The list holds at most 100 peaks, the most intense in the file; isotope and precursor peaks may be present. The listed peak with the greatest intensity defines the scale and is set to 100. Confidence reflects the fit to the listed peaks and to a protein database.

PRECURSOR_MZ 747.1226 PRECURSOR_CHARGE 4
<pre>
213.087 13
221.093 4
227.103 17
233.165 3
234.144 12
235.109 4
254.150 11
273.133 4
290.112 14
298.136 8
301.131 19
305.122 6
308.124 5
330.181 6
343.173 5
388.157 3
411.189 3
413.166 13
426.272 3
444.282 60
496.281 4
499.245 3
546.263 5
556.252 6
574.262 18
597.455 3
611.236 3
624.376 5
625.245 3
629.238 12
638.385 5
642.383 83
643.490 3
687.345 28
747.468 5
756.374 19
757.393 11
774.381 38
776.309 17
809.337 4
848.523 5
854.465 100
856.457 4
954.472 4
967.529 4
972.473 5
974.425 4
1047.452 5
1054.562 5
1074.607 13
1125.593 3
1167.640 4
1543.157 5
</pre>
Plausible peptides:
#1 HYSSVLSPTPEADTDFIASLPDPTPLSK (0.90)
Modified residues: none
Error: -1.4 ppm
Matched intensity: 76%
Cleavages seen: 14 of 27
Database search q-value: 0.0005
Taxon: Sordaria macrospora
Explained peaks: 854.465 y8 | 642.383 y6 | 444.282 y4 | 774.381 b7 | 687.345 b6 | 756.374 b7-H2O | 301.131 b2 | 574.262 b5 | 227.103 internal PE | 213.087 internal PD | 413.166 internal PEAD | 234.144 y2 | 629.238 internal PEADTD | 757.393 y7 | 556.252 b5-H2O | 546.263 a5 | 624.376 y6-H2O | 972.473 b9 | 1054.562 y10 | 954.472 b9-H2O | 273.133 a2 | 967.529 y9 | 1125.593 y11 | 388.157 b3 | 411.189 internal PDPT | 426.272 y4-H2O

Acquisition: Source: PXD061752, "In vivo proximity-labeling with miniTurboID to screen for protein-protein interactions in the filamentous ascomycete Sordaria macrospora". Source species: Sordaria macrospora. Conditions of this sample: material: mycelium, biotin affinity-enriched proteins; medium: Biomalt maize medium. Protein digestion was performed with trypsin. Spectra were acquired on Q Exactive HF. The software merged each recognised isotope cluster into one peak at charge 1.